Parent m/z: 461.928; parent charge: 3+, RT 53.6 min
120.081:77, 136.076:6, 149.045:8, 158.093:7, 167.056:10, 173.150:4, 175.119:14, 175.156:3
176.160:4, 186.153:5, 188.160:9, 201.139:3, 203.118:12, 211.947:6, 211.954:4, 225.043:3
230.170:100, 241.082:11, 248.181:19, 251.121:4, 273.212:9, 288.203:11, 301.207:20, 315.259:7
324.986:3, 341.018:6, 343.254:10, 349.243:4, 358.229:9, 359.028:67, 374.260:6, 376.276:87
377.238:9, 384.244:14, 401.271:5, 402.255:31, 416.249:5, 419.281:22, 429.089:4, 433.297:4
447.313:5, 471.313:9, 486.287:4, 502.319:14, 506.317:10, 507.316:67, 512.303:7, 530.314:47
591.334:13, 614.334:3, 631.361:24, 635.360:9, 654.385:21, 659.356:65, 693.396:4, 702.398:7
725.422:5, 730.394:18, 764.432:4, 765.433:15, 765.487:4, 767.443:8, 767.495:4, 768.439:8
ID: [+229.1629]-ATQEAFMK[+229.1629] (very high)
Modifications: a TMT 6/10/11-plex tag on the N-terminus and a TMT 6/10/11-plex tag on K8; Molecular formula: C56[13C]8H104N12[15N]2O17S; Monoisotopic mass: 1382.7634 Da; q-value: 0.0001; Precursor neutral mass: 1382.762 Da; Residues whose order the peaks leave open: none
Fragment assignments: 120.081 imm(F); 230.170 whole tag; 273.212 a_1; 301.207 b_1; 374.260 a_2; 376.276 y_1; 384.244 b_2-H2O; 402.255 b_2; 502.319 a_3; 507.316 y_2; 512.303 b_3-H2O; 530.314 b_3; 631.361 a_4; 654.385 y_3; 659.356 b_4; 702.398 a_5; 725.422 y_4; 730.394 b_5

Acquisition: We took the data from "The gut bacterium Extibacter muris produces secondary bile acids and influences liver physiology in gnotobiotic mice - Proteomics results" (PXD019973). Taxonomy: Mus musculus. Experimental condition: material: liver. Proteins were cut into peptides with trypsin. Spectrometer: Q Exactive HF.